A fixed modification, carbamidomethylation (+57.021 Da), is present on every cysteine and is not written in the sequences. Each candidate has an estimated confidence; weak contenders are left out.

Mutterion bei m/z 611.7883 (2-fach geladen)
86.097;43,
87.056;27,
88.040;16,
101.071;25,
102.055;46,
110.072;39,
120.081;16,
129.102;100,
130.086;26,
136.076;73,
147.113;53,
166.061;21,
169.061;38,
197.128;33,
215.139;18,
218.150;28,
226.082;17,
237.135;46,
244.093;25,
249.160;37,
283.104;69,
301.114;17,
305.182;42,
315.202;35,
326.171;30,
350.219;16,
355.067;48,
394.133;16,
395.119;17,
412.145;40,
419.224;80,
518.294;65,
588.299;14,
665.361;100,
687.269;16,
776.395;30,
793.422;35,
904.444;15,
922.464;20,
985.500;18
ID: EGNEQFVNSAK [confident]
Modifications: none
Elemental formula: C51H79N15O20
Intensity explained: 64%
Precursor neutral mass: 1221.562 Da
Stretches of unproven order: E1-N3
Peaks accounted for:
y1-18	129.102
y6	665.361
y4	419.224
b3-18	283.104
y5	518.294
y1	147.113
a1	102.055
y3	305.182
b4-18	412.145
b2-18	169.061
y7	793.422
y7-17	776.395
y2	218.150
imm. N	87.056
y1-17	130.086
imm. Q	101.071
internal NE	244.093
y8	922.464
internal NE-18	226.082
b3	301.114
imm. F	120.081
b6-18	687.269
y8-18	904.444

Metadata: Sample origin: Mus musculus. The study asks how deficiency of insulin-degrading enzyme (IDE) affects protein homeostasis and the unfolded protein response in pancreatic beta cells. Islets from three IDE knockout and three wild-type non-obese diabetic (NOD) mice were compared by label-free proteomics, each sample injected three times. Sample details: strain: NOD; material: pancreatic islets. Digested with trypsin. The mass spectrometer used for acquisition was timsTOF. Note that fragments of known charge are reported as if singly charged.